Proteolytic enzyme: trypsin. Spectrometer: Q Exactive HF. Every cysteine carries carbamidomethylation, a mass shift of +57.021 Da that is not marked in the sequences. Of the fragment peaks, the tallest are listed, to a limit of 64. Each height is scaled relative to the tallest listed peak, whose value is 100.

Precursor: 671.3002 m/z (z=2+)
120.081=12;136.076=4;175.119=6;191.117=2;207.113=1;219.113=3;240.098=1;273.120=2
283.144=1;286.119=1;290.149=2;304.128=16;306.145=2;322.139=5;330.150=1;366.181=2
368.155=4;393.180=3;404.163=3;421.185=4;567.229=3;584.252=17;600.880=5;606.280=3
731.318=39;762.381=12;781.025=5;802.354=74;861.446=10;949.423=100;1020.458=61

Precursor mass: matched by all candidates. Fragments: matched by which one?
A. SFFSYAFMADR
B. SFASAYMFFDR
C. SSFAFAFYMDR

C, i.e. SSFAFAFYMDR. Matches among the b and y ions: 2 for A, 5 for B and 10 for C.

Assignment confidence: almost certain
Fragment assignments: Imm-F 120.081, Imm-Y 136.076, y1 175.119, internal FA-28 191.117, internal FA 219.113, y2-17 273.120, y2 290.149, b3-18 304.128, internal SFA 306.145, b3 322.139, internal FAF 366.181, b4 393.180, y3-17 404.163, y3 421.185, y4-17 567.229, y4 584.252, y5 731.318, y6 802.354, y7 949.423, y8 1020.458